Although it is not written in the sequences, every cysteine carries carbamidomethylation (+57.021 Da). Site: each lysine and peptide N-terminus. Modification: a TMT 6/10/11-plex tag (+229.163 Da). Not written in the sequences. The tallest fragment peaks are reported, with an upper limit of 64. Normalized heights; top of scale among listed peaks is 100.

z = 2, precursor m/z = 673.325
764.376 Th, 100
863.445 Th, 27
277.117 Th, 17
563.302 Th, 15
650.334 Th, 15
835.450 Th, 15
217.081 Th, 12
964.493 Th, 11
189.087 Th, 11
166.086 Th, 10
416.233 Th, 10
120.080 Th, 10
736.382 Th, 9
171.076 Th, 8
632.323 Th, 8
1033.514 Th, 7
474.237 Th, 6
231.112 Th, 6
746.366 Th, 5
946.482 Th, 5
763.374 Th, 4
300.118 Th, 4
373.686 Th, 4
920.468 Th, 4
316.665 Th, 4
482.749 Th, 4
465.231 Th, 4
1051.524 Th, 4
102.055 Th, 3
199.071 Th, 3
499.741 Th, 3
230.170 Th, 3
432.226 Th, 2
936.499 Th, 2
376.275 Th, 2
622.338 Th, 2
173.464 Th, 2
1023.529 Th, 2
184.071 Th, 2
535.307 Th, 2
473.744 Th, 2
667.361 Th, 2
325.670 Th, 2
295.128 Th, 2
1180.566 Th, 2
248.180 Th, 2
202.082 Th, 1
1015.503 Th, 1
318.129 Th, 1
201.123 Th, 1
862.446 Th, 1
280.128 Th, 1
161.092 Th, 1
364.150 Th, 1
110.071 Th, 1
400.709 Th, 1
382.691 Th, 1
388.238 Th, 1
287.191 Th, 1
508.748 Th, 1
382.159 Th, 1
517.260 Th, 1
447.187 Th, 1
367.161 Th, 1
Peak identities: imm(E) = 102.055 | imm(F) = 120.080 | TS-CO internal = 161.092 | y1 = 166.086 | TS-H2O internal = 171.076 | SN-H2O internal = 184.071 | TS internal = 189.087 | SE-H2O internal = 199.071 | VT internal = 201.123 | SN internal = 202.082 | SE internal = 217.081 | tag ion = 230.170 | y2-H2O = 277.117 | b1 = 287.191 | y2 = 295.128 | TSE-H2O internal = 300.118 | TSE internal = 318.129 | y3-H2O = 364.150 | y3 = 382.159 | a2 = 388.238 | b2 = 416.233 | a3 = 535.307 | b3 = 563.302 | a4 = 622.338 | b4-H2O = 632.323 | b4 = 650.334 | a5 = 736.382 | b5-H2O = 746.366 | b5 = 764.376 | a6 = 835.450 | b6 = 863.445 | a7 = 936.499 | b7-H2O = 946.482 | b7 = 964.493 | a8 = 1023.529 | b8-H2O = 1033.514 | b8 = 1051.524 | b9 = 1180.566
Putative IDs:
* GEFSNVTSEF | confident, 99%
Modified residues: only the fixed ones
Explained intensity: 84%
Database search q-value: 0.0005
Source protein: Proteasome subunit beta (CTHT_0059780, G0SEU9)
Protein positions: 274-283
Observed mass: 1344.635 Da
Residues whose order the peaks leave open: none

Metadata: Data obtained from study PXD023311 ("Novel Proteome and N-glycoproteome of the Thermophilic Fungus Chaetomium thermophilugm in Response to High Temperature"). Species of origin: Thermochaetoides thermophila. Recorded for this sample: strain: CGMCC 3.17990; material: mycelium; medium: CCM medium; time: 3 days growth; temperature: 30, 50 and 55 °C mixed in one TMT set; fraction: 5. Proteins were subjected to digestion with trypsin. Spectra from Q Exactive Plus, fragmentation method HCD.